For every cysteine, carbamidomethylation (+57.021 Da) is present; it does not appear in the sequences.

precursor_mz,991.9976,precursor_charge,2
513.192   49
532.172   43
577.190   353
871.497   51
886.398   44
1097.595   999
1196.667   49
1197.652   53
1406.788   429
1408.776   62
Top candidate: M[+15.9949]EDNAPLVPEGAQVIEVR
Confidence: uncertain
Neutral mass: 1981.981 Da
Marked peaks: 513.192: b5-CH4SO, 577.190: b5, 871.497: y8, 886.398: b8, 1097.595: y10, 1196.667: y11, 1406.788: y13

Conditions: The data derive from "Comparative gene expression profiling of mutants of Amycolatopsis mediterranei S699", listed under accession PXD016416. The biological source of the sample is Amycolatopsis mediterranei S699. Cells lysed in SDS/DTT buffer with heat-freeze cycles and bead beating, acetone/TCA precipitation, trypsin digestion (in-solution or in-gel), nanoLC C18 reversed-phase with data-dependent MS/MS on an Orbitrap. Sample details: material: cells. The peptides result from digestion with trypsin. Mass spectrometer: Q Exactive.